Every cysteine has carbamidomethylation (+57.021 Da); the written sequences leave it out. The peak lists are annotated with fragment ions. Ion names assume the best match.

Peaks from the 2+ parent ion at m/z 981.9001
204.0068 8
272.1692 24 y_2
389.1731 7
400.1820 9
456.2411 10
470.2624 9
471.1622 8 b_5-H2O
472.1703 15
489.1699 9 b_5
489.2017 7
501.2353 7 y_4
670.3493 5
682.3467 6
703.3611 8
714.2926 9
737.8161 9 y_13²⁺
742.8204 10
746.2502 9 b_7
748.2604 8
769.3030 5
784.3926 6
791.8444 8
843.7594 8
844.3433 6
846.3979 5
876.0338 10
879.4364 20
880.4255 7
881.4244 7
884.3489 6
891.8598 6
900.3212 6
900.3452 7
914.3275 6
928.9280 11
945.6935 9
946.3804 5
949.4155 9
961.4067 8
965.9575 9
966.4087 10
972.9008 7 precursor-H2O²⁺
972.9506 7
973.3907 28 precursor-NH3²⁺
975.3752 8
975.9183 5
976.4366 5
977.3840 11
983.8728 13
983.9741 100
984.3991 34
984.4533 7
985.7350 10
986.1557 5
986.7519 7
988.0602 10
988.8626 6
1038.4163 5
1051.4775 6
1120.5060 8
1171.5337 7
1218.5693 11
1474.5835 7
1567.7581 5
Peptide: SPCGSPCPATCSSLNDPR - 85%
Formula: C76H123N25O30S3
Calculated mass: 1961.8030 Da
Error: -8.8 ppm
Cleavages seen: 4 of 17
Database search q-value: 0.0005
Peptide ends: one end was not made by the enzyme

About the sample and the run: The digesting enzyme was trypsin. What were the spectra measured on? timsTOF Pro.